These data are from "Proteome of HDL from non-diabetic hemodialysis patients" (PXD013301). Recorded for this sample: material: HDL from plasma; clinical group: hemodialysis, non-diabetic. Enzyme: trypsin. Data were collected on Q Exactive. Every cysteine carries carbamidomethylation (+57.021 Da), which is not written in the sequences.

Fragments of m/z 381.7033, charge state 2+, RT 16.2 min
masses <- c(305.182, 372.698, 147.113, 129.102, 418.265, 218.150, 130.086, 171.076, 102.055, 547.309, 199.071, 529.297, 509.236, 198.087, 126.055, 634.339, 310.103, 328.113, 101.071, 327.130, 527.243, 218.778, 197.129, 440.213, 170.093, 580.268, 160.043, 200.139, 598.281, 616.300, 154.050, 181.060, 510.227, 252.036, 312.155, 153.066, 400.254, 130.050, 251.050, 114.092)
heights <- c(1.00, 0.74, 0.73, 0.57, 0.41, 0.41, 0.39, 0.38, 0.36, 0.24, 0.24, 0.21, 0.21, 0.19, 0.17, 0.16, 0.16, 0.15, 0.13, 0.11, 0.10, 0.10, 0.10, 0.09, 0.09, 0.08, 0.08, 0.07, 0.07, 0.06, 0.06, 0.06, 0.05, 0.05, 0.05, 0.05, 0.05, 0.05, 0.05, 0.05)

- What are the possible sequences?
  QSELSAK (0.99)

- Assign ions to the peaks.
  * 101.071 = a1
* 102.055 = imm E
* 129.102 = y1-H2O
* 130.086 = y1-NH3
* 147.113 = y1
* 198.087 = b2-H2O
* 199.071 = b2-NH3
* 200.139 = y2-H2O
* 218.150 = y2
* 305.182 = y3
* 327.130 = b3-H2O
* 328.113 = b3-NH3
* 372.698 = precursor-H2O++
* 400.254 = y4-H2O
* 418.265 = y4
* 440.213 = b4-H2O
* 527.243 = b5-H2O
* 529.297 = y5-H2O
* 547.309 = y5
* 598.281 = b6-H2O
* 634.339 = y6

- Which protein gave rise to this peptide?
  Apolipoprotein C-I (APOC1, P02654), residues 57 to 63.

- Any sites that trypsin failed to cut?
  None present.

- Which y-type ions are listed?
  y1, y2, y3, y4, y5 and y6.

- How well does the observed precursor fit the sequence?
  The m/z calculates to 381.7032, so the error is +0.1 ppm.